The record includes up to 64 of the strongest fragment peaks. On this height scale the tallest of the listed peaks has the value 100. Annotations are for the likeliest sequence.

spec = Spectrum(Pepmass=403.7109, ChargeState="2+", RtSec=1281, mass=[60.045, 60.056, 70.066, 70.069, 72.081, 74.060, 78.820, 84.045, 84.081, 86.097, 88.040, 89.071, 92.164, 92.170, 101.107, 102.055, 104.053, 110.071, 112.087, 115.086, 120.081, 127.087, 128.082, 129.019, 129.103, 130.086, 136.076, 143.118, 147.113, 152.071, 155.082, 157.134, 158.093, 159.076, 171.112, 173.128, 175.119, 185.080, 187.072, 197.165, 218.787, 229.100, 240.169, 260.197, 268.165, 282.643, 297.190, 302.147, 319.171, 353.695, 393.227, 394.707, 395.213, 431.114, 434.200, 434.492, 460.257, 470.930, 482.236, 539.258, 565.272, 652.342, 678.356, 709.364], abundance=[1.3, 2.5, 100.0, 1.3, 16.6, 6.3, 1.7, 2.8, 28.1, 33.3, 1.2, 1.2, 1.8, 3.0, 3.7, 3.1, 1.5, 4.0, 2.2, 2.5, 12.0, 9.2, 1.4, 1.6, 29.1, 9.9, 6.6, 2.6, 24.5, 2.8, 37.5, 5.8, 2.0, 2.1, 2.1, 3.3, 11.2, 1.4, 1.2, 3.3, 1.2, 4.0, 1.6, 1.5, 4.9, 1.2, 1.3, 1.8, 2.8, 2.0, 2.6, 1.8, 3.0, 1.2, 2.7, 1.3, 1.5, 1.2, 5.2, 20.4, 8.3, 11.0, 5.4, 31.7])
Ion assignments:
mz,ion
175.119,y1 +R
319.171,y3 +GS
482.236,y4 +Y
539.258,y5 +G
652.342,y6 +L
709.364,y7 +G
155.082,b2 +PG
268.165,b3 +L
158.093,y1-17
302.147,y3-17
127.087,a2
240.169,a3
394.707,precursor-18(2+)
143.118,int(GL-28)
171.112,int(GL)
60.045,immonium S
70.066,immonium P
86.097,immonium L/I
112.087,immonium R-17
136.076,immonium Y
Peptide: PGLGYGSR (99%)
Modifications: none
Formula: C35H55N11O11
Cleavages seen: 6 of 7
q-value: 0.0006
Protein: Glutathione S-transferase 3, mitochondrial (Mgst3, Q9CPU4)
Location: 142-149
Organism: Mus musculus
Observed mass: 805.407 Da

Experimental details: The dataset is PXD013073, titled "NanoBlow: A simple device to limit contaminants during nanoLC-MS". Organism of origin: Mus musculus. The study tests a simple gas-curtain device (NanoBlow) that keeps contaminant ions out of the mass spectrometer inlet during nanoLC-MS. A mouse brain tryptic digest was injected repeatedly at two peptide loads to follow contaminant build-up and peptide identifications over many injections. The peptides result from digestion with trypsin. Note that the data were acquired on Q Exactive with HCD fragmentation.